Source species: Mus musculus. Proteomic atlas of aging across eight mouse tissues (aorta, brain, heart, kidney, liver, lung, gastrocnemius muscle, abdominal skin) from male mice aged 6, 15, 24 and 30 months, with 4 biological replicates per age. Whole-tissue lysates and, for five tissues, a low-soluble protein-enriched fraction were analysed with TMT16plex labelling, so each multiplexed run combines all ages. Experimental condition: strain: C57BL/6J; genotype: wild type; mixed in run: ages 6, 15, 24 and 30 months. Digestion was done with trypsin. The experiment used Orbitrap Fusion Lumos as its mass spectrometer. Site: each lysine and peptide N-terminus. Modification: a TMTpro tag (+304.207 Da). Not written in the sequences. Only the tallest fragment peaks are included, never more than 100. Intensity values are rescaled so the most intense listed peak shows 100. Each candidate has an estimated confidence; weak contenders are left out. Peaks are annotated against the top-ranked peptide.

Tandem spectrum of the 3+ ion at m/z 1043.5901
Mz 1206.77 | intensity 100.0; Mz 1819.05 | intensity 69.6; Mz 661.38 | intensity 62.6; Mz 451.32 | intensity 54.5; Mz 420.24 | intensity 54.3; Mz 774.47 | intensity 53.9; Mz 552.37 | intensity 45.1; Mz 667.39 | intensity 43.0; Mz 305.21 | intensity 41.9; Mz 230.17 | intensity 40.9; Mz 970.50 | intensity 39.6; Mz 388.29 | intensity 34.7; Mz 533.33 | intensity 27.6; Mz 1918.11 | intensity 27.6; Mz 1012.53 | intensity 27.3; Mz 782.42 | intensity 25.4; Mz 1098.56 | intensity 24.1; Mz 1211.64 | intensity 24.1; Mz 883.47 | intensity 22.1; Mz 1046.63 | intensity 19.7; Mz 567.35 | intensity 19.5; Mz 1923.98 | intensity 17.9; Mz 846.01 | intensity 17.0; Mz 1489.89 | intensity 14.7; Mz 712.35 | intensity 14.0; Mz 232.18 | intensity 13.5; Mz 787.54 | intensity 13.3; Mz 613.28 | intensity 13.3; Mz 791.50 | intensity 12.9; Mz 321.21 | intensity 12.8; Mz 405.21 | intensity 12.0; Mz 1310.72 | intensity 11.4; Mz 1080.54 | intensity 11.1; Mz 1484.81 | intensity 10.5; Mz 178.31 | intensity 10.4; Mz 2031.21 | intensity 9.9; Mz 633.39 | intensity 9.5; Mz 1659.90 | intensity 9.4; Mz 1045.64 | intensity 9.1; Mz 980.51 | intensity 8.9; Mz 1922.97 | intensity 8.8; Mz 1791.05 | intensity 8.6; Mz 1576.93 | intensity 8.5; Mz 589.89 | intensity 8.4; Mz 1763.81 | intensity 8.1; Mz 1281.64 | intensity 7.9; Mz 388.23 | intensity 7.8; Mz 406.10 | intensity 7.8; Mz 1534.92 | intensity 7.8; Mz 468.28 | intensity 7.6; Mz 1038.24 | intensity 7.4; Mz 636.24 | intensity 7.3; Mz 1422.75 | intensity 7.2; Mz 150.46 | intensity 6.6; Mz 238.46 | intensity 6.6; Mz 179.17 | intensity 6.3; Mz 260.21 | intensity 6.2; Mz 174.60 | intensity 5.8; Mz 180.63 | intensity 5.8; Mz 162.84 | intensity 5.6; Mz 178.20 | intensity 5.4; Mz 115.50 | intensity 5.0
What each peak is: 451.32 is y1 +K | 552.37 is y2 +T | 667.39 is y3 +D | 782.42 is y4 +D | 883.47 is y5 +T | 970.50 is y6 +S | 1098.56 is y7 +Q | 1211.64 is y8 +I | 1310.72 is y9 +V | 1922.97 is y15 | 420.24 is b1 +D | 533.33 is b2 +L | 661.38 is b3 +Q | 774.47 is b4 +I | 1206.77 is b5 +K | 1489.89 is b8 +PGE | 1576.93 is b9 +S | 1819.05 is b11 +LE | 1918.11 is b12 +V | 2031.21 is b13 +I | 1080.54 is y7-H2O | 633.39 is a3 | 1791.05 is a11 | 613.28 is internal PGESLE | 787.54 is internal LQIK | 305.21 is intact tag | 1923.98 is y15 M+1
Best match: DLQIKPGESLEVIQSTDDTK
Confidence: very strong
Next best: n/a
Mods: only the fixed ones
Molecular formula: C118[13C]21H233N27[15N]6O46
Precursor error: +1.6 ppm
Intensity explained: 68%
Backbone bonds with an ion: 16 of 19
Protein match: FYN-binding protein 1 (Fyb1, O35601)
Position in protein: 762-781
Organism: Mus musculus
Neutral mass: 3127.748 Da